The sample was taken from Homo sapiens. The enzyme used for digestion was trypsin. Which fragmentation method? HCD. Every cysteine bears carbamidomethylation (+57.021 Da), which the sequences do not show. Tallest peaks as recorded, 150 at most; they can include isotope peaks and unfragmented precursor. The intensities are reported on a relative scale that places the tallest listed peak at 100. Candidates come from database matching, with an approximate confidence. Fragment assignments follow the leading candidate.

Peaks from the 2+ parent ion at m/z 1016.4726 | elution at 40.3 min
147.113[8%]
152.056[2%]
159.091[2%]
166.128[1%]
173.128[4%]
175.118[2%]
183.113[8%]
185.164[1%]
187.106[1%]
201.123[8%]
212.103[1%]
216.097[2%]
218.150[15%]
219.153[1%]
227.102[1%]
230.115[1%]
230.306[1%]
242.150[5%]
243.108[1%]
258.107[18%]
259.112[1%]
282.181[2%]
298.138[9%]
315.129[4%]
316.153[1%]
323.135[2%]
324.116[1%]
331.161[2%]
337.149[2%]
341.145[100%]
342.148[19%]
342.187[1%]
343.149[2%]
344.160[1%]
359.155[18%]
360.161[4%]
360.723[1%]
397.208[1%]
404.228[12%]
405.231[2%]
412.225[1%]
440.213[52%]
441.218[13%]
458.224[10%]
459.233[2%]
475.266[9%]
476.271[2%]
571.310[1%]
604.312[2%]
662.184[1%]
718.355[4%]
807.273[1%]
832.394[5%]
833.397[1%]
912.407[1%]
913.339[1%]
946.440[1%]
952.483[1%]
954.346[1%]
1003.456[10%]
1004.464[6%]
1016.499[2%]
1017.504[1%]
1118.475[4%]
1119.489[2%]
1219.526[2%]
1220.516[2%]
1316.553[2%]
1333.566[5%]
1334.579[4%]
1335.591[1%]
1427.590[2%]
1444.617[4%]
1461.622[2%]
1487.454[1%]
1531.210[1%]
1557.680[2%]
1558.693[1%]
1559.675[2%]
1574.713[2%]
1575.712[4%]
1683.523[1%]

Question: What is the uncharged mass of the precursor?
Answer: Multiplying (m/z − 1.00728) by 2 gives a neutral mass of 2030.931 Da.

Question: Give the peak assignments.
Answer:
mz,ion
341.145,b3-H2O+
440.213,b4-H2O+
342.148,b3-H2O+ 13C
258.107,b2+
359.155,b3+
218.150,y2+
441.218,b4-H2O+ 13C
404.228,y3+
458.224,b4+
1003.456,y9+
475.266,y4+
147.113,y1+
201.123,y2-NH3+
1004.464,y9+ 13C
1333.566,y12+
242.150,internal-LQ
832.394,y7+
1444.617,y13-NH3+
718.355,y6+
1118.475,y10+
360.161,b3+ 13C
1334.579,y12+ 13C
315.129,internal-NEA
1219.526,y11+
331.161,a3+
604.312,y5+
405.231,y3+ 13C
476.271,y4+ 13C
1574.713,y14+
343.149,b3-H2O+ 13C2
159.091,imm. W
1557.680,b14+
216.097,internal-NT
1461.622,y13+
1316.553,y12-NH3+
946.440,y8+
833.397,y7+ 13C
259.112,b2+ 13C
230.115,a2+
1335.591,y12+ 13C2
219.153,y2+ 13C
1558.693,b14+ 13C
571.310,b5+
243.108,internal-QN

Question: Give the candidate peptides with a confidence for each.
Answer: [+43.0058]-DVTVLQNTDGNNNEAWAK
Probability correct: 0.99

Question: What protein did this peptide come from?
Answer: Lactotransferrin (LTF, P02788), residues 566 to 583.

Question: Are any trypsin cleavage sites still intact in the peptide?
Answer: None.